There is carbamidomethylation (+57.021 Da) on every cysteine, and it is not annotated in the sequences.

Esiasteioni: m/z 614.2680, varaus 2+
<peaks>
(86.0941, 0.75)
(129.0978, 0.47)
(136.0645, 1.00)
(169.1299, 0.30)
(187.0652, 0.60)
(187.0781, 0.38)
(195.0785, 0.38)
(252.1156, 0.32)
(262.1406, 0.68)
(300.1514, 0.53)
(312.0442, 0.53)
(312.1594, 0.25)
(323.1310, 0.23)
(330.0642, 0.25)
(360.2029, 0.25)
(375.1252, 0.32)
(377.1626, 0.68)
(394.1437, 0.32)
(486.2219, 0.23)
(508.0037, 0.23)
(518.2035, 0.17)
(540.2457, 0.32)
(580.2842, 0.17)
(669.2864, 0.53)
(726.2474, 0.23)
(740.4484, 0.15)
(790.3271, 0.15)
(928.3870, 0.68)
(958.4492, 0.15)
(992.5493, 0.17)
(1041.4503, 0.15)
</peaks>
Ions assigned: Imm-L/I 86.09, y2 262.14, b3 300.15, y3 377.16, y7 928.39, y8 1041.45
Hits:
* DALMQEYDDK, probability 90%
PTMs: none; Intensity explained: 30%; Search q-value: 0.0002; Observed mass: 1226.521 Da; Order not fixed by the main ion series: D1-A2, M4-Y7, D9-K10

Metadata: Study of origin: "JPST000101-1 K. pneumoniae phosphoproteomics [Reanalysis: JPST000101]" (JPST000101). Species sampled: Klebsiella pneumoniae. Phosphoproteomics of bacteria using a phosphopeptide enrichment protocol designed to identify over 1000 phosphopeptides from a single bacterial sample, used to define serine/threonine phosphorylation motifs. Recorded for this sample: extract: phosphopeptide enrichment. Proteins were cut into peptides with trypsin. The data come from TripleTOF 5600.